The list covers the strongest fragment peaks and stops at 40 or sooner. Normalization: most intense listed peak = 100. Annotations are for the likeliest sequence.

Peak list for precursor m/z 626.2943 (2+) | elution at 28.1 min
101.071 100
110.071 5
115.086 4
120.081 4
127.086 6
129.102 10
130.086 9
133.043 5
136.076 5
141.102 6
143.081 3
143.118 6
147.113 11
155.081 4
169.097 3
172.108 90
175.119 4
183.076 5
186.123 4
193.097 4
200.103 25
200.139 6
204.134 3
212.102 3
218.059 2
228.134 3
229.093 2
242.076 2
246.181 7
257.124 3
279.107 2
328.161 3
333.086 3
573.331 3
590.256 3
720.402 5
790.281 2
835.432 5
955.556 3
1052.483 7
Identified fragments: 147.113 is y1 | 246.181 is y2 | 573.331 is y5 | 720.402 is y6 | 835.432 is y7 | 1052.483 is y9 | 200.103 is b2 | 257.124 is b3 | 129.102 is y1-H2O | 130.086 is y1-NH3 | 101.071 is a1 | 172.108 is a2 | 218.059 is int. GC(+57.02) | 229.093 is int. NN | 328.161 is int. NNV | 333.086 is int. GC(+57.02)D | 120.081 is immonium F | 133.043 is immonium C(cam)
Best match: (+57.02)-AAGC(+57.02)DFNNVVK - 70%
Precursor neutral mass: 1250.574 Da

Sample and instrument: Conditions of this sample: genotype: wild type. Proteins were subjected to digestion with trypsin. Fragmentation technique: HCD.